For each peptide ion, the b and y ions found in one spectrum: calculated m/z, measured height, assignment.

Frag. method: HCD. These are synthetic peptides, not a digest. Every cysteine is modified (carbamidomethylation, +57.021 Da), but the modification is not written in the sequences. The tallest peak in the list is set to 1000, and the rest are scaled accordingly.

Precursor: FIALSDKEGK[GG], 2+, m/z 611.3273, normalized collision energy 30
-----
{261.156, 540} [y1]
{318.177, 50} [y2]
{332.197, 360} [b3]
{445.281, 10} [b4]
{445.733, 20} [y7(2+)]
{447.220, 30} [y3]
{452.742, 20} [b8(2+)]
{481.253, 30} [b9(2+)]
{537.793, 20} [y9(2+)]
{575.315, 90} [y4]
{690.342, 120} [y5]
{777.374, 570} [y6]
{890.458, 320} [y7]
{904.477, 60} [b8]
{961.499, 1000} [b9]
{1074.579, 20} [y9]
-----

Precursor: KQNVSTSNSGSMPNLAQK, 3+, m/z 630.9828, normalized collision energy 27
-----
{147.113, 91} [y1]
{257.161, 23} [b2]
{275.171, 45} [y2]
{335.698, 182} [y6(2+)]
{346.208, 68} [y3]
{401.218, 91} [y7(2+)]
{459.293, 23} [y4]
{470.272, 136} [b4]
{473.733, 114} [b9(2+)]
{502.244, 45} [b10(2+)]
{545.760, 68} [b11(2+)]
{557.304, 68} [b5]
{573.782, 23} [y11(2+)]
{658.352, 68} [b6]
{670.388, 1000} [y6]
{745.384, 91} [b7]
{801.429, 159} [y7]
{888.461, 159} [y8]
{945.482, 227} [y9]
{1003.480, 45} [b10]
{1032.514, 68} [y10]
{1090.512, 136} [b11]
{1221.553, 68} [b12]
-----

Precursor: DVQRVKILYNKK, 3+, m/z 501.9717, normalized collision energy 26
-----
{147.113, 1000} [y1]
{215.103, 250} [b2]
{389.745, 500} [y6(2+)]
{420.259, 1000} [b7(2+)]
{476.801, 250} [b8(2+)]
{552.314, 750} [y4]
{598.331, 250} [b5]
{645.406, 750} [y10(2+)]
{665.398, 750} [y5]
{679.401, 1000} [b11(2+)]
{726.426, 750} [b6]
{778.482, 500} [y6]
-----

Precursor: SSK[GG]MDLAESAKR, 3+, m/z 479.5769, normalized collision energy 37
-----
{175.071, 100} [b2]
{175.119, 590} [y1]
{187.629, 50} [y3(2+)]
{231.145, 140} [y4(2+)]
{295.666, 60} [y5(2+)]
{303.214, 90} [y2]
{331.185, 100} [y6(2+)]
{374.251, 140} [y3]
{387.727, 70} [y7(2+)]
{417.209, 70} [b3]
{445.241, 100} [y8(2+)]
{461.283, 910} [y4]
{510.761, 150} [y9(2+)]
{590.326, 1000} [y5]
{661.363, 740} [y6]
{663.277, 90} [b5]
{774.447, 230} [y7]
{776.361, 70} [b6]
{889.474, 290} [y8]
{1020.514, 220} [y9]
-----

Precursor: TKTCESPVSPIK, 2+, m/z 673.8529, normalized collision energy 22
-----
{147.113, 110} [y1]
{230.150, 730} [b2]
{331.198, 120} [b3]
{357.250, 260} [y3]
{444.282, 170} [y4]
{491.228, 50} [b4]
{559.282, 50} [y10(2+)]
{620.271, 140} [b5]
{623.329, 130} [y11(2+)]
{640.403, 130} [y6]
{707.303, 100} [b6]
{727.435, 210} [y7]
{856.477, 90} [y8]
{903.424, 100} [b8]
{990.456, 140} [b9]
{1016.508, 240} [y9]
{1117.556, 1000} [y10]
{1200.593, 110} [b11]
-----

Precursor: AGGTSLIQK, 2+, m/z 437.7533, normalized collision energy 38
-----
{129.066, 1000} [b2]
{147.113, 541} [y1]
{186.087, 247} [b3]
{275.171, 753} [y2]
{287.135, 71} [b4]
{374.167, 24} [b5]
{388.255, 670} [y3]
{487.251, 24} [b6]
{501.340, 282} [y4]
{588.372, 541} [y5]
{689.419, 106} [y6]
{746.441, 165} [y7]
{803.462, 306} [y8]
-----

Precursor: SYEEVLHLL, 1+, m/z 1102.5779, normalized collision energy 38
-----
{245.186, 80} [y2]
{251.103, 900} [b2]
{380.145, 740} [b3]
{382.245, 340} [y3]
{495.329, 30} [y4]
{509.188, 1000} [b4]
{608.256, 290} [b5]
{721.340, 50} [b6]
{858.399, 70} [b7]
-----

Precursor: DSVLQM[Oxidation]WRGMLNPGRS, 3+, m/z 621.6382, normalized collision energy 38
-----
{106.050, 231} [y1]
{203.066, 641} [b2]
{262.151, 51} [y2]
{302.135, 410} [b3]
{319.172, 103} [y3]
{415.219, 77} [b4]
{416.225, 692} [y4]
{494.261, 256} [y9(2+)]
{530.268, 256} [y5]
{587.301, 692} [y10(2+)]
{643.352, 205} [y6]
{660.819, 564} [y11(2+)]
{724.848, 846} [y12(2+)]
{781.390, 1000} [y13(2+)]
{830.924, 128} [y14(2+)]
{831.414, 461} [y8]
-----

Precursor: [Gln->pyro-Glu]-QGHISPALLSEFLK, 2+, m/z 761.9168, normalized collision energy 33
-----
{147.113, 90} [y1]
{260.197, 80} [y2]
{306.120, 1000} [b3]
{394.208, 10} [b8(2+)]
{407.265, 80} [y3]
{419.204, 380} [b4]
{450.751, 30} [b9(2+)]
{494.267, 10} [b10(2+)]
{506.236, 480} [b5]
{536.308, 50} [y4]
{603.289, 20} [b6]
{623.340, 140} [y5]
{674.326, 90} [b7]
{677.890, 30} [y12(2+)]
{736.424, 100} [y6]
{787.410, 110} [b8]
{849.508, 60} [y7]
{900.494, 70} [b9]
{920.545, 40} [y8]
{987.526, 20} [b10]
{1017.598, 590} [y9]
{1104.630, 520} [y10]
{1116.568, 50} [b11]
{1217.714, 90} [y11]
{1263.637, 50} [b12]
{1376.721, 10} [b13]
-----

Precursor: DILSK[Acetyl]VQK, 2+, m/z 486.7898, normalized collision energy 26
-----
{147.113, 120} [y1]
{229.118, 390} [b2]
{275.171, 50} [y2]
{342.202, 50} [b3]
{372.734, 320} [y6(2+)]
{374.240, 60} [y3]
{544.345, 70} [y4]
{631.377, 580} [y5]
{744.461, 1000} [y6]
-----

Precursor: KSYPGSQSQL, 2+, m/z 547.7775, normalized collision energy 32
-----
{132.102, 460} [y1]
{216.134, 140} [b2]
{260.160, 210} [y2]
{379.198, 650} [b3]
{533.272, 220} [b5]
{620.304, 240} [b6]
{716.357, 1000} [y7]
{748.362, 650} [b7]
{835.394, 300} [b8]
{963.453, 430} [b9]
-----

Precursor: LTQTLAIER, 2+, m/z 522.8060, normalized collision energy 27
-----
{175.119, 80} [y1]
{215.139, 380} [b2]
{301.187, 20} [y5(2+)]
{304.162, 190} [y2]
{343.198, 50} [b3]
{415.740, 200} [y7(2+)]
{417.246, 260} [y3]
{444.245, 120} [b4]
{466.264, 170} [y8(2+)]
{488.283, 710} [y4]
{557.329, 30} [b5]
{601.367, 470} [y5]
{628.366, 20} [b6]
{702.414, 990} [y6]
{830.473, 1000} [y7]
{931.521, 240} [y8]
-----

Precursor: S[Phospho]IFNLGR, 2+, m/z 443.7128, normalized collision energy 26
-----
{175.119, 20} [y1]
{232.140, 110} [y2]
{281.090, 40} [b2]
{303.672, 200} [y5(2+)]
{345.224, 110} [y3]
{360.214, 10} [y6(2+)]
{428.158, 10} [b3]
{459.267, 430} [y4]
{606.336, 1000} [y5]
{719.420, 70} [y6]
-----